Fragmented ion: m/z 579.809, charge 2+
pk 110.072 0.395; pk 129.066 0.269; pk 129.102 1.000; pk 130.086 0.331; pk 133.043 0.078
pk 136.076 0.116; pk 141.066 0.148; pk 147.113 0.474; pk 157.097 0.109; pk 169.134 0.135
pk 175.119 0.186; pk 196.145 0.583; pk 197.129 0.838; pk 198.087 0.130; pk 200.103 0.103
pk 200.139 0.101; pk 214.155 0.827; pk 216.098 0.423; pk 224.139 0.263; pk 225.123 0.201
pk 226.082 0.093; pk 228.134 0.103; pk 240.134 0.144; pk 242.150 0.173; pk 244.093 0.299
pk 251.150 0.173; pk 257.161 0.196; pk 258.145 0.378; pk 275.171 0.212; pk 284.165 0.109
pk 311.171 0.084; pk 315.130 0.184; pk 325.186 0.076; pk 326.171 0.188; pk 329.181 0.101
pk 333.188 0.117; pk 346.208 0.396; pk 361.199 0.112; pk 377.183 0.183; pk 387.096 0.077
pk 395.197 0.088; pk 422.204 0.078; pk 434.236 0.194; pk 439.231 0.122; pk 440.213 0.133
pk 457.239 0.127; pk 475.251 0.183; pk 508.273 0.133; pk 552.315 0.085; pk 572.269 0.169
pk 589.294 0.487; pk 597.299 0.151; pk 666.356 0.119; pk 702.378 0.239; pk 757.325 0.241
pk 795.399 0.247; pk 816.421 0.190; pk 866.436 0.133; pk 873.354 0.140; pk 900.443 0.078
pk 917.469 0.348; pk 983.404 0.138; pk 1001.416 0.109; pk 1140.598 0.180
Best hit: QLTNINEAQK - almost certain, 99%
PTMs: none
Formula: C48H83N15O18
Calculated monoisotopic mass: 1157.6041 Da
Share of listed intensity explained: 63%
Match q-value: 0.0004
Observed mass: 1157.603 Da
Order not shown by the fragments: Q1-L2
Interpreted peaks: 129.102 (y1-H2O); 130.086 (y1-NH3); 147.113 (y1); 198.087 (int(TN-H2O)); 200.103 (int(AQ)); 200.139 (int(NI-CO)); 214.155 (a2); 216.098 (int(TN)); 224.139 (b2-H2O); 225.123 (b2-NH3); 226.082 (int(NE-H2O)); 228.134 (int(NI)); 242.150 (b2); 244.093 (int(NE)); 257.161 (y2-H2O); 258.145 (y2-NH3); 275.171 (y2); 315.130 (int(NEA)); 325.186 (b3-H2O); 326.171 (b3-NH3); 329.181 (y3-NH3); 346.208 (y3); 439.231 (b4-H2O); 440.213 (b4-NH3); 457.239 (b4); 475.251 (y4); 552.315 (b5-H2O); 572.269 (y5-NH3); 589.294 (y5); 666.356 (b6-H2O); 702.378 (y6); 795.399 (b7-H2O); 816.421 (y7); 866.436 (b8-H2O); 900.443 (y8-NH3); 917.469 (y8)

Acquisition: Organisms in this study: Spodoptera frugiperda and Trichoplusia ni. The sample: strain: Sf21; material: cells; extract: tryptic peptides, high pH reversed-phase prefractionated; method: MaxQuant Andromeda peak list, HCD FTMS. Cleavage enzyme: trypsin. Charge deconvolution was applied to those fragments whose charge was readable.